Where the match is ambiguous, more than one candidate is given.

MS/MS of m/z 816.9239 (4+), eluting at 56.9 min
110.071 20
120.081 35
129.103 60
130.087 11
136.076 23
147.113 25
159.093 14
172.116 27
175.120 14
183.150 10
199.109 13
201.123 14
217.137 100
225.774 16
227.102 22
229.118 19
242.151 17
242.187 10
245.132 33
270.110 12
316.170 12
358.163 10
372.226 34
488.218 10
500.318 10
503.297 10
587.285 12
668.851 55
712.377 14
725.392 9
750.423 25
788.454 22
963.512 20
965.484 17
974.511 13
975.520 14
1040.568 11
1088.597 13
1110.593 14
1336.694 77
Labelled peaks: [(147.113, "y1"), (372.226, "y3"), (500.318, "y4"), (750.423, "y6"), (1110.593, "y9"), (1336.694, "y11"), (668.851, "y11^2"), (725.392, "y12^2"), (245.132, "b2"), (316.170, "b3"), (1040.568, "b10"), (129.103, "y1-18"), (130.087, "y1-17"), (242.151, "y4-17^2"), (217.137, "a2"), (199.109, "int. PE-28"), (201.123, "int. EV-28"), (227.102, "int. PE"), (229.118, "int. EV"), (242.187, "int. LK"), (358.163, "int. EVE"), (488.218, "int. PEFN"), (587.285, "int. PEFNV"), (120.081, "imm F"), (136.076, "imm Y")]
First choice: MLAGLLKPDTMEGTEVEIPEFNVSYKPQK
Confidence: 90%
Alternative assignments: nothing close
Modified residues: none
Molecular formula: C146H234N34O46S2
Calculated monoisotopic mass: 3263.6458 Da
Mass error: +6.3 ppm
Matched intensity: 74%
Cleavages seen: 10 of 28
Residues the ladder does not order: M1-L2, G4-T10, M11-E17, P19-E20, F21-V23, S24-Y25, P27-Q28

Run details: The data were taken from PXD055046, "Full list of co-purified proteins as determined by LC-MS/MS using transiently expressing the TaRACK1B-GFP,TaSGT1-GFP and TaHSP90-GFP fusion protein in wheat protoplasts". The sample was prepared from Triticum aestivum. GFP-tagged wheat proteins TaRACK1B, TaSGT1 and TaHSP90 were transiently expressed in wheat protoplasts and immunoprecipitated to identify their co-purifying interacting proteins by LC-MS/MS. Each run holds the pull-down of one bait protein. Protease used: trypsin. Fragmentation type: HCD.